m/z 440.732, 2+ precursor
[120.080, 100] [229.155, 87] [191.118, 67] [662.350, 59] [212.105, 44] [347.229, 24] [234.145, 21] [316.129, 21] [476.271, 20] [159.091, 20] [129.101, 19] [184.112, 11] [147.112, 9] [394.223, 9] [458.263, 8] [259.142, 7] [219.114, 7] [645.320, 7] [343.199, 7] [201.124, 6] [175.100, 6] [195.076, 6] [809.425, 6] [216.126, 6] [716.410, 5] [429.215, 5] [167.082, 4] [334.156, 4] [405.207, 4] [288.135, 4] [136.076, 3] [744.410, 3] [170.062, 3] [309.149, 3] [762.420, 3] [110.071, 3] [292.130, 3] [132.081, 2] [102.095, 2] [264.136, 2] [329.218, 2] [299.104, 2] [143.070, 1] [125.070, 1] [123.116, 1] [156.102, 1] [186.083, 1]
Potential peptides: {"AFWELSK": "firm"}
Molecular formula: C43H61N9O11; Theoretical neutral mass: 879.4491 Da; Backbone bonds with an ion: 6 of 6; Observed mass: 879.449 Da; Order not shown by the fragments: none
Explained peaks: 147.11 [y1+], 234.15 [y2+], 347.23 [y3+], 476.27 [y4+], 662.35 [y5+], 809.43 [y6+], 219.11 [b2+], 129.10 [y1-H2O+], 329.22 [y3-H2O+], 458.26 [y4-H2O+], 645.32 [y5-NH3+], 191.12 [a2+], 201.12 [internal LS], 288.14 [internal WE-CO], 316.13 [internal WE], 334.16 [internal FW], 429.22 [internal WEL], 120.08 [Imm-F], 159.09 [Imm-W]

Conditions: Digestion was done with trypsin.